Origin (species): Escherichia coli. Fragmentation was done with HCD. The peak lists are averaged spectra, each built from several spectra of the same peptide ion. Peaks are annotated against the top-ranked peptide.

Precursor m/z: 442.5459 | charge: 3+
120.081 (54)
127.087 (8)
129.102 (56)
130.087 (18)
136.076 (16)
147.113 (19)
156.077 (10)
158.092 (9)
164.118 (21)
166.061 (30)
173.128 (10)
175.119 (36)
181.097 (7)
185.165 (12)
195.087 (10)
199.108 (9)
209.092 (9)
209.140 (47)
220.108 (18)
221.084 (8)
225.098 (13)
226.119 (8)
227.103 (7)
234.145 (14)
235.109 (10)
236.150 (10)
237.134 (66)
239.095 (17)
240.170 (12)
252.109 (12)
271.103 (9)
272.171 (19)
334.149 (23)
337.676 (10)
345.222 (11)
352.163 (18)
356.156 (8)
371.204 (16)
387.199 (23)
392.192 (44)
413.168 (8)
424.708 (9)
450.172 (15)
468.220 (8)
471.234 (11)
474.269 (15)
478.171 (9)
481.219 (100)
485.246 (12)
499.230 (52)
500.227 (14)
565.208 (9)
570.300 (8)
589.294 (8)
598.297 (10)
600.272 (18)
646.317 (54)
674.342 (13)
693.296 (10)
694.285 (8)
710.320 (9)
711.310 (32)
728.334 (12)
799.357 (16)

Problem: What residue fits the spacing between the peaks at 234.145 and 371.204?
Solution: Gap of 137.059 observed, consistent with residue mass 137.059 for histidine (H).

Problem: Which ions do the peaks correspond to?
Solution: 120.081 imm. F | 129.102 y1-H2O | 130.087 y1-NH3 | 147.113 y1 | 209.140 a2 | 225.098 internal HS | 234.145 y2 | 237.134 b2 | 252.109 internal NH | 334.149 b3-H2O | 352.163 b3 | 356.156 y6-NH3++ | 371.204 y3 | 468.220 y4-NH3 | 471.234 a4 | 481.219 b4-H2O | 485.246 y4 | 499.230 b4 | 500.227 b4 13C | 570.300 a5 | 598.297 b5 | 600.272 y5 | 710.320 y6-H2O | 711.310 y6-NH3 | 728.334 y6

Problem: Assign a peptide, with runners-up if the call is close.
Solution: HVN(deam)FVQDNHSK (confidence 99%)

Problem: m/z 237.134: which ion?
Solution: You are looking at b2 at m/z 237.134, which corresponds to the first 2 residues (HV), charge 1+.

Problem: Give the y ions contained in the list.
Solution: y1, y2, y3, y4, y5 and y6.

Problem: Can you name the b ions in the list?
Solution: b2, b3, b4 and b5.

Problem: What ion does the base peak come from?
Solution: You are looking at b4-H2O at m/z 481.219, which corresponds to the first 4 residues (HVNF), charge 1+ after loss of water.